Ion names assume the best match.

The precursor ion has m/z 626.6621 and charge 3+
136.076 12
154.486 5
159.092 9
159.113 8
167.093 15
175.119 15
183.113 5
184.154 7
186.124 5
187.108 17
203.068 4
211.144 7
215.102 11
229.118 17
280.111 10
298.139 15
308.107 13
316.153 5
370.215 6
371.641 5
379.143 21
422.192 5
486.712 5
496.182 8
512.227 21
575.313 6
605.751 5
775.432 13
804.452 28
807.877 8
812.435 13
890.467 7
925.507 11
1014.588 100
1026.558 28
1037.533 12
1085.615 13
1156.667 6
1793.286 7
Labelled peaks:
175.119 y1
804.452 y6
1014.588 y8
1156.667 y10
229.118 b2
316.153 b3
298.139 b3-18
379.143 internal C[Carbamidomethyl]FA
Rank 1: LDSVC[Carbamidomethyl]FAAPIFFHVVR
Probability: 90%
Mods: carbamidomethylation on C5
Theoretical neutral mass: 1876.9658 Da
Mass error: -0.7 ppm
Share of listed intensity explained: 41%
Bond coverage: 6 of 15
Residues whose order the peaks leave open: L1-D2, V4-F6, P9-I10, F11-V15

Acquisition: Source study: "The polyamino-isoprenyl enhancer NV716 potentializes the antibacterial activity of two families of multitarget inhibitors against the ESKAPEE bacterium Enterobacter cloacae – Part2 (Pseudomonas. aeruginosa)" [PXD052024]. The sample material stems from Pseudomonas aeruginosa BWHPSA046. Enzyme: trypsin. These spectra were measured on Q Exactive Plus. The peak lists were processed by MaxQuant, which moves fragments of known charge to their 1+ m/z.